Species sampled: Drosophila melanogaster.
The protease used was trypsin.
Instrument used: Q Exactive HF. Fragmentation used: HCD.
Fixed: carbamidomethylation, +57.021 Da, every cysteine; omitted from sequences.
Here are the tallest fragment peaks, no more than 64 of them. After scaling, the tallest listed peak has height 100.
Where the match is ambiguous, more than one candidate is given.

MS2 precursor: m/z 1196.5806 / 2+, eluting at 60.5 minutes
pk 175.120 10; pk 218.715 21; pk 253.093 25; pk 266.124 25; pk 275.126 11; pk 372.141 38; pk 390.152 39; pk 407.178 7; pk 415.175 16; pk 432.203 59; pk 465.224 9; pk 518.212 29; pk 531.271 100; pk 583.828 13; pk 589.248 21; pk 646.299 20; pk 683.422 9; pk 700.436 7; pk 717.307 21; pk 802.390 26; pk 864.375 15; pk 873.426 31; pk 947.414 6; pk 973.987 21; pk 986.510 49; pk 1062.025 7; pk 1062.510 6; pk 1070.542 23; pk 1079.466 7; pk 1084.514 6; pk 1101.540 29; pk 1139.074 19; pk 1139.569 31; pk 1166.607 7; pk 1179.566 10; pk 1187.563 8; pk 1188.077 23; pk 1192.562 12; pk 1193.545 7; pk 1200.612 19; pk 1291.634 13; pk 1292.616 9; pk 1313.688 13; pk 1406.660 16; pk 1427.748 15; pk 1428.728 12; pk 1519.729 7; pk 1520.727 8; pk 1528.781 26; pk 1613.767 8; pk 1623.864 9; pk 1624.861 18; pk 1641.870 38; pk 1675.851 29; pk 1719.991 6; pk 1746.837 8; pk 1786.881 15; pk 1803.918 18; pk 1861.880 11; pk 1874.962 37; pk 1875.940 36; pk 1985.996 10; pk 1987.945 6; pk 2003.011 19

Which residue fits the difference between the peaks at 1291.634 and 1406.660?
The difference is 115.026, which corresponds to aspartate (D), residue mass 115.027.

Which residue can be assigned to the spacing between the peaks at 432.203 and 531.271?
With a residue mass of 99.068, valine (V) matches the gap of 99.068.

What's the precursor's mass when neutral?
2391.147 Da, obtained as 2 × (m/z − 1.00728).

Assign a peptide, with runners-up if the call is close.
DHHQAQFTNLVDIAGVDVPCR
Confidence: high, 99%

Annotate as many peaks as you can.
m/z 175.120: y1
m/z 253.093: b2
m/z 266.124: internal HQ
m/z 275.126: internal HH
m/z 372.141: b3-H2O
m/z 390.152: b3
m/z 415.175: y3-NH3
m/z 432.203: y3
m/z 465.224: internal HQAQ
m/z 518.212: b4
m/z 531.271: y4
m/z 589.248: b5
m/z 646.299: y5
m/z 717.307: b6
m/z 802.390: y7
m/z 864.375: b7
m/z 873.426: y8
m/z 947.414: b8-H2O
m/z 986.510: y9
m/z 1062.025: y19-NH3^2+
m/z 1070.542: y19^2+
m/z 1079.466: b9
m/z 1084.514: y10-NH3
m/z 1101.540: y10
m/z 1139.074: y20^2+
m/z 1139.569: y20^2+ isotope
m/z 1187.563: precursor-H2O^2+
m/z 1188.077: precursor-NH3^2+
m/z 1192.562: b10
m/z 1200.612: y11
m/z 1291.634: b11
m/z 1313.688: y12
m/z 1406.660: b12
m/z 1427.748: y13
m/z 1519.729: b13
m/z 1520.727: b13 isotope
m/z 1528.781: y14
m/z 1675.851: y15
m/z 1786.881: y16-NH3
m/z 1803.918: y16
m/z 1861.880: b17
m/z 1874.962: y17
m/z 1985.996: y18-NH3
m/z 2003.011: y18

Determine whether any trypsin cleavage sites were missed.
No missed cleavages.

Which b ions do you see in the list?
b2, b3, b4, b5, b6, b7, b9, b10, b11, b12, b13 and b17.

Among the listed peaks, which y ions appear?
y1, y3, y4, y5, y7, y8, y9, y10, y11, y12, y13, y14, y15, y16, y17, y18, y19 and y20.